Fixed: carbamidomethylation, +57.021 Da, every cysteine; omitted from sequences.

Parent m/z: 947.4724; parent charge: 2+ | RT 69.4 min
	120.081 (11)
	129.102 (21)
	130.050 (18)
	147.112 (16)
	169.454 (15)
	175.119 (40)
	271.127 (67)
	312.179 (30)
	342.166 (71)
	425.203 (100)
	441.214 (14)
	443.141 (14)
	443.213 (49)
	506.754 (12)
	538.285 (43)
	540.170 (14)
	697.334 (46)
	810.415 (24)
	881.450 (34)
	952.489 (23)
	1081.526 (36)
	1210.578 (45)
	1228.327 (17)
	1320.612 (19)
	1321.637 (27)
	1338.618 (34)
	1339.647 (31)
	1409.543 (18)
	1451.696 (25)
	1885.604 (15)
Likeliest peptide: [Formyl]-LEATLQEEAAIQQEHR (0.90)
Modified residues: formylation on the N-terminus
Precursor mass error: +3.9 ppm
Cleavages seen: 13 of 15
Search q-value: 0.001
Source protein: Mitochondrial proton/calcium exchanger protein (LETM1, O95202)
Position in protein: 466-481
Taxon: Homo sapiens
Residues the ladder does not order: L1-E2
Fragment matches:
	120.081 (11) <n/a>
	129.102 (21) <n/a>
	130.050 (18) <n/a>
	147.112 (16) <n/a>
	169.454 (15) <n/a>
	175.119 (40) <y1>
	271.127 (67) <b2>
	312.179 (30) <y2>
	342.166 (71) <b3>
	425.203 (100) <b4-H2O>
	441.214 (14) <y3>
	443.141 (14) <n/a>
	443.213 (49) <b4>
	506.754 (12) <n/a>
	538.285 (43) <b5-H2O>
	540.170 (14) <n/a>
	697.334 (46) <y5>
	810.415 (24) <y6>
	881.450 (34) <y7>
	952.489 (23) <y8>
	1081.526 (36) <y9>
	1210.578 (45) <y10>
	1228.327 (17) <n/a>
	1320.612 (19) <y11-H2O>
	1321.637 (27) <y11-NH3>
	1338.618 (34) <y11>
	1339.647 (31) <n/a>
	1409.543 (18) <n/a>
	1451.696 (25) <y12>
	1885.604 (15) <n/a>

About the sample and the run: Sample species: Homo sapiens. Sample conditions: strain: VCaP; material: prostate cancer cell line. Proteolytic enzyme: trypsin. The spectra come from Q Exactive Plus, and fragmentation was by HCD.